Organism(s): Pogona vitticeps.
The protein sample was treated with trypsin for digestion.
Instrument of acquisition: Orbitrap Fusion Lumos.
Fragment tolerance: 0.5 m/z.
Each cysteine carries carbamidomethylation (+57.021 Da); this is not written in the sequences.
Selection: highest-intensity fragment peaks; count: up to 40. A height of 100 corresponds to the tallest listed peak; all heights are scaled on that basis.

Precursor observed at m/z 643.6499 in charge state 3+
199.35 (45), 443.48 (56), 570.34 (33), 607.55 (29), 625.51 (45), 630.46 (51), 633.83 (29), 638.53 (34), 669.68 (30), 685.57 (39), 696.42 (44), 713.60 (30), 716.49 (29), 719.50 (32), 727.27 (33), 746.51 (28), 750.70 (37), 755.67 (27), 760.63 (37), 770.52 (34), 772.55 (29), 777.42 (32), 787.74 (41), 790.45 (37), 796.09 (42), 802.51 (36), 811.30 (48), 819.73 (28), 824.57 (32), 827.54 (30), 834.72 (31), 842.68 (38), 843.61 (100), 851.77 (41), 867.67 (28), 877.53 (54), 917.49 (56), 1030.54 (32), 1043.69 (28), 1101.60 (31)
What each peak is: {"a2": 199.35, "b10^2": 570.34, "y5": 630.46, "b6": 696.42, "b13-18^2": 746.51, "b13^2": 755.67, "y6-18": 772.55, "y13^2": 787.74, "y6": 790.45, "b7": 824.57, "y14^2": 851.77, "y7": 877.53}
Putative peptide: LIQGM(ox)HQDLSCPICLK 0.99
Modified residues: oxidation on M5; Molecular formula: C81H137N23O25S3; Calculated monoisotopic mass: 1927.9318 Da; Precursor mass error: -2.0 ppm; Backbone bonds with an ion: 8 of 15; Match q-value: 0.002; Source protein: Tripartite motif-containing protein 72 (TRIM72, A0A6J0UQD9); Protein positions: 8-23; Protein's organism: Pogona vitticeps; Neutral mass: 1927.928 Da; Residues the ladder does not order: G4-H6, D8-L9, P12-I13, C14-K16